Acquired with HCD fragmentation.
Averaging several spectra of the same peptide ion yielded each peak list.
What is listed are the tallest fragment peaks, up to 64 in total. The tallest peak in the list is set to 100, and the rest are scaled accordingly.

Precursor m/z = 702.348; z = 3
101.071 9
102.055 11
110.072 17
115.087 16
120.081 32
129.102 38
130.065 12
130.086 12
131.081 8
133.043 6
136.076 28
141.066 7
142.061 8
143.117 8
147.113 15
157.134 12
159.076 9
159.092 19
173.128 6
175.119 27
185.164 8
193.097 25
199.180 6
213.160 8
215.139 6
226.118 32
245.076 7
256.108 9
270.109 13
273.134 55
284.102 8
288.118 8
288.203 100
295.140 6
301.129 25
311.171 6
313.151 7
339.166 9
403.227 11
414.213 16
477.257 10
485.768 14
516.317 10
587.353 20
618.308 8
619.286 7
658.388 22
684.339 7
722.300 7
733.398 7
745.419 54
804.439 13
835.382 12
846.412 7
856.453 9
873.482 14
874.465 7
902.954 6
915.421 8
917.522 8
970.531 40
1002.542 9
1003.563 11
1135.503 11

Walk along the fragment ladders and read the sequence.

The precursor is at m/z 702.348, its charge is 3+, and its neutral mass is 2104.022 Da.

In the y series, reading runs from the C-terminus and begins at water plus a proton (19.018):
y1 175.119: +156.101 = R
y2 288.203: +113.084 = L/I
y3 403.227: +115.024 = D
y4 516.317: +113.090 = L/I
y5 587.353: +71.036 = A
y6 658.388: +71.035 = A
y7 745.419: +87.031 = S
y8 873.482: +128.063 = Q
y9 970.531: +97.049 = P
MH+ exceeds the last y ion by 1134.50, corresponding to a gap (residues unknown)

The b series goes from the N-terminus, and its starting value is a proton (1.007):
b2 301.129: +300.122 = a gap (could be H + Y, or N + W, in either order)
b3 414.213: +113.084 = L/I
b? 915.421: +501.208 = a gap (residues unknown)
b? 1135.503: +220.082 = a gap (could be G + Y, in either order)

These singly charged ions give only part of the sequence: <300.122>L<501.208><220.082>PQSAALDLR. Leu and Ile weigh the same, so both are written L.

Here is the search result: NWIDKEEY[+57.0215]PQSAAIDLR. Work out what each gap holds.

Gap 300.122 -> NW (300.122)
Gap 501.208 -> DKEE (501.207)
Gap 220.082 -> Y[+57.0215] (220.085)
The peptide's calculated mass is 2104.023 Da.

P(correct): 99%
Peaks accounted for:
* 288.20 = y2
* 273.13 = a2
* 745.42 = y7
* 970.53 = y9
* 226.12 = internal PQ
* 136.08 = immonium Y
* 175.12 = y1
* 301.13 = b2
* 658.39 = y6
* 587.35 = y5
* 159.09 = immonium W
* 414.21 = b3
* 873.48 = y8
* 485.77 = y9^2
* 1135.50 = b8
* 102.06 = immonium E
* 403.23 = y3
* 516.32 = y4
* 477.26 = y9-NH3^2
* 101.07 = immonium Q
* 856.45 = y8-NH3
* 159.08 = internal SA
* 284.10 = b2-NH3
* 915.42 = b7
* 131.08 = internal SA-CO
* 846.41 = y14^2
* 141.07 = internal SA-H2O
* 313.15 = internal PQS
* 295.14 = internal PQS-H2O
* 902.95 = y15^2